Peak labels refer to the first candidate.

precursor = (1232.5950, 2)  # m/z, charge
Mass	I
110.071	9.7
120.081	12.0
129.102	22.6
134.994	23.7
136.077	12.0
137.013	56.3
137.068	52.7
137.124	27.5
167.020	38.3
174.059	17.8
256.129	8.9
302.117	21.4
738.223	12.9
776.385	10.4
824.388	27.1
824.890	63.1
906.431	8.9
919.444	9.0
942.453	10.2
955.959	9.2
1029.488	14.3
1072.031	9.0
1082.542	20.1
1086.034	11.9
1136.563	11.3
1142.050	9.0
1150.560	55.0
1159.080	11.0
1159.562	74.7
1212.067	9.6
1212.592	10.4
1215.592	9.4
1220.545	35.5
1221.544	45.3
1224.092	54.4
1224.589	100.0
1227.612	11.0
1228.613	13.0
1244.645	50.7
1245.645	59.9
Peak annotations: y9 = 1244.645; b1 +[Acetyl]-M = 174.059; b2 +Q = 302.117; b8 = 942.453; b10 +YD = 1220.545; b13++ +RRD = 824.388; y9-NH3 = 1227.612; precursor-NH3++ = 1224.092; internal PAS = 256.129; Imm-F = 120.081; Imm-Y = 136.077; b10 iso1 = 1221.544; precursor-NH3++ iso1 = 1224.589; y9-NH3 iso1 = 1228.613; y9 iso1 = 1245.645
Sequence: [Acetyl]-MQPASAKWYDRRDYVFIEF
Conf.: 0.90
PTMs: acetylation on the N-terminus; Formula: C115H162N28O31S; Mass error: +3.0 ppm; Cleavages seen: 5 of 18; Source protein: Prostaglandin E synthase 3 (PTGES3, Q15185); Residues: 1-19; Protein's organism: Homo sapiens; Precursor neutral mass: 2463.175 Da; Order not shown by the fragments: P3-W8, Y9-D10, R11-D13, Y14-F19

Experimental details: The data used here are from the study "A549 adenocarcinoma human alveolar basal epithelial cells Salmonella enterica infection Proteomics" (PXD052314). Organisms in this study: Escherichia coli and Homo sapiens. Conditions of this sample: strain: A549; material: cells. These peptides were analyzed without prior protease digestion. Which instrument and fragmentation? Orbitrap Exploris 480 and HCD.